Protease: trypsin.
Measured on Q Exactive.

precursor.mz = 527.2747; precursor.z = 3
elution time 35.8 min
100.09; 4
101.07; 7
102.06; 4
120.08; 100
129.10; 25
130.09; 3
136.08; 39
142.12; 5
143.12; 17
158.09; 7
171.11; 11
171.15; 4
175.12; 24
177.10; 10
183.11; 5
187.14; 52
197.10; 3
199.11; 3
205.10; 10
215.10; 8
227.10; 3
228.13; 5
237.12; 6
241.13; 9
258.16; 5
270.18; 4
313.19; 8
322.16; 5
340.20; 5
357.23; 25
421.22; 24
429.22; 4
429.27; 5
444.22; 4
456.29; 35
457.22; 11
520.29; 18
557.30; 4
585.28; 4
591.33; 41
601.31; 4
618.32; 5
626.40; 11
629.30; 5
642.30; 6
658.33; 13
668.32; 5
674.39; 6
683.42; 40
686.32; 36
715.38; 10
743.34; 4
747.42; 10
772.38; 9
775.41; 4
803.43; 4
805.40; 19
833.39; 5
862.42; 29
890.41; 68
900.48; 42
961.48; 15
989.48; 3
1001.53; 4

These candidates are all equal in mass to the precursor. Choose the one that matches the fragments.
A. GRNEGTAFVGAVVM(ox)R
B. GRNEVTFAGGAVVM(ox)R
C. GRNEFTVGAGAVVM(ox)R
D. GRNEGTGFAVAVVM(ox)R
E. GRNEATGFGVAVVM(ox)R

The answer is E, GRNEATGFGVAVVM(ox)R. Matches (b and y ions) = 10 for A, 7 for B, 7 for C, 8 for D and 12 for E.

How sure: 99%
Ion assignments: 102.06 imm(E), 120.08 imm(F), 158.09 y1-NH3, 175.12 y1, 197.10 b2-NH3, 228.13 int GVA, 258.16 y2-CH4SO, 270.18 int VAV, 322.16 y2, 357.23 y3-CH4SO, 421.22 y3, 429.22 a4, 456.29 y4-CH4SO, 457.22 b4, 520.29 y4, 591.33 y5, 601.31 a6, 626.40 y6-CH4SO, 629.30 b6, 658.33 a7, 668.32 b7-H2O, 683.42 y7-CH4SO, 686.32 b7, 747.42 y7, 805.40 a8, 833.39 b8, 862.42 a9, 890.41 b9, 961.48 a10, 989.48 b10